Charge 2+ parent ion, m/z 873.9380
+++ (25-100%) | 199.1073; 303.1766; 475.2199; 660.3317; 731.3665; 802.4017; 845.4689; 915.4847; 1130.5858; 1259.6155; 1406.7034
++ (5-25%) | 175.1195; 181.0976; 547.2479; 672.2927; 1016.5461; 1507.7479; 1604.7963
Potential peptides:
1. AAPTFENTIAALEDAGR (secure)
Mods: none
Calculated mass: 1745.8584 Da
Intensity explained: 91%
Bonds covered: 13 of 16
Protein's organism: Caulobacter vibrioides
What each peak is: 175.1195 [y1], 181.0976 [PT-H2O internal], 199.1073 [PT internal], 303.1766 [y3], 475.2199 [PTFE internal], 547.2479 [y5], 660.3317 [y6], 731.3665 [y7], 802.4017 [y8], 915.4847 [y9], 1016.5461 [y10], 1130.5858 [y11], 1259.6155 [y12], 1406.7034 [y13], 1507.7479 [y14], 1604.7963 [y15]

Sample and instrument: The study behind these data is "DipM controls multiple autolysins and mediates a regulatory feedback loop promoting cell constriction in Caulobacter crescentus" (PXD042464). The sample is from Caulobacter vibrioides. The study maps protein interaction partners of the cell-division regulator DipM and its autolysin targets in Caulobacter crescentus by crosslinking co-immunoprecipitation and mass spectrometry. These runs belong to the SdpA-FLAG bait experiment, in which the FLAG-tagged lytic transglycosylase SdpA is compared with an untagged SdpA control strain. Protease: trypsin. The mass spectrometer used was Q Exactive Plus, with HCD as the fragmentation method.